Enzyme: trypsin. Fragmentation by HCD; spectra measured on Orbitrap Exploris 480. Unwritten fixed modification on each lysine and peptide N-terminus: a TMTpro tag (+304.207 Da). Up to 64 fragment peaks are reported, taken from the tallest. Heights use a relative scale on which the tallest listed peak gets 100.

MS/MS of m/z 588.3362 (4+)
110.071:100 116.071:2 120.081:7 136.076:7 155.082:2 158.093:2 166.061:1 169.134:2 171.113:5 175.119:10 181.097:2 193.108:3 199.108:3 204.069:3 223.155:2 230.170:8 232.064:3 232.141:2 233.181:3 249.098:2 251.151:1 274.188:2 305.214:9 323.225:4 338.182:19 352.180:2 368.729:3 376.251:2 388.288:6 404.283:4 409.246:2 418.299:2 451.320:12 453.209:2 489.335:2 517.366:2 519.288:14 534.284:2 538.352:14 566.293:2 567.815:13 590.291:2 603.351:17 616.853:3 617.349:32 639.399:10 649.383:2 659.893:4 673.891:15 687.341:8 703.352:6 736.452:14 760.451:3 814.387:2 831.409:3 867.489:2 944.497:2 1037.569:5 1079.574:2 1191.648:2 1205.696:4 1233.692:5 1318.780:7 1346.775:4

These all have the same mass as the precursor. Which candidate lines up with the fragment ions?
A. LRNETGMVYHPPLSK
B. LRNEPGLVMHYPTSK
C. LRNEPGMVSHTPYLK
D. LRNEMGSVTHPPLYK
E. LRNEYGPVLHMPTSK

Which one? E, LRNEYGPVLHMPTSK. Matched b and y ions stand at 4 for A, 7 for B, 3 for C, 4 for D and 15 for E.

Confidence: very strong
Marked peaks:
110.07: imm H
136.08: imm Y
155.08: internal GP
171.11: internal PT-CO
181.10: internal PT-H2O
199.11: internal PT
223.16: internal LH-CO
251.15: internal LH
305.21: intact tag
368.73: y4++
409.25: b4++
418.30: b1
451.32: y1
519.29: b6++
538.35: y2
567.82: b7++
617.35: b8++
639.40: y3
673.89: b9++
736.45: y4
867.49: y5
1037.57: b6
1205.70: a8
1233.69: b8
1318.78: a9
1346.78: b9